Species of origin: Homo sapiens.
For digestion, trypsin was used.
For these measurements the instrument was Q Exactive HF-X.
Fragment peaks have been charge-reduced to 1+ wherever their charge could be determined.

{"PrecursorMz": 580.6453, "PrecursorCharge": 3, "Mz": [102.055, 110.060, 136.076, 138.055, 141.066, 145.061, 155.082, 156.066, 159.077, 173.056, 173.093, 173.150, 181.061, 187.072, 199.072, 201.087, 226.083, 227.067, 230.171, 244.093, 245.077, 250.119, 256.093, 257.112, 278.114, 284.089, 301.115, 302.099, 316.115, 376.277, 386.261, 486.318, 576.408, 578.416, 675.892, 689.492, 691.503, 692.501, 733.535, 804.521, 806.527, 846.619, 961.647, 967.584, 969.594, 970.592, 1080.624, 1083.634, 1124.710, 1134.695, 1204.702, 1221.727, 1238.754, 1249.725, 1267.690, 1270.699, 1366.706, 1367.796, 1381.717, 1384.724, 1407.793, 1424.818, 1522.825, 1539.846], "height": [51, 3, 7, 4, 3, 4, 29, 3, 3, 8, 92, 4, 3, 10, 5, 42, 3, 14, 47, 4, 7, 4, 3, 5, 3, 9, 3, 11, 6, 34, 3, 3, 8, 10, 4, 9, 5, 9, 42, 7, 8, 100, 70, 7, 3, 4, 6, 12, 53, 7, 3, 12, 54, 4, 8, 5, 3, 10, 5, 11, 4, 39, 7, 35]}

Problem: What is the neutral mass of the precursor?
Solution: Mass (neutral) 1738.914 Da, computed as (m/z − 1.00728) × 3.

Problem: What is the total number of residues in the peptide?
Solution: 11 residues in total.

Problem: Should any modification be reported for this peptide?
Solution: Yes, it has a TMT 6/10/11-plex tag on K10 and a TMT 6/10/11-plex tag on K11.

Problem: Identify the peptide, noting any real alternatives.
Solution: AEDGENYDIK(tmt)K(tmt) (prob. 0.99)

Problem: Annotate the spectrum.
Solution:
- 102.055: imm. E
- 136.076: imm. Y
- 145.061: int(DG-CO)
- 159.077: int(GE-CO)
- 173.056: int(DG)
- 173.093: a2
- 187.072: int(GE)
- 201.087: b2
- 226.083: int(EN-H2O)
- 227.067: int(ED-H2O)
- 230.171: intact tag
- 244.093: int(EN)
- 245.077: int(ED)
- 250.119: int(NY-CO)
- 278.114: int(NY)
- 284.089: int(EDG-H2O)
- 301.115: int(GEN)
- 302.099: int(EDG)
- 316.115: b3
- 376.277: y1
- 675.892: y7-NH3^2
- 733.535: y2
- 846.619: y3
- 961.647: y4
- 1124.710: y5
- 1221.727: y6-NH3
- 1238.754: y6
- 1367.796: y7
- 1407.793: y8-NH3
- 1424.818: y8
- 1522.825: y9-NH3
- 1539.846: y9

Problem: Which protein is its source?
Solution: Tubulin-specific chaperone A (TBCA, O75347), residues 42 to 52.

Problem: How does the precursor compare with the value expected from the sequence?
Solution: Theory gives m/z 580.6454; the error is then -0.1 ppm.

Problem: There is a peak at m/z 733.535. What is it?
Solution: m/z 733.535 represents y2, namely the last 2 residues (KK), charge 1+.

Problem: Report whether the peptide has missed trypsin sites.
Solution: No cut occurred after K10, so the count is 1.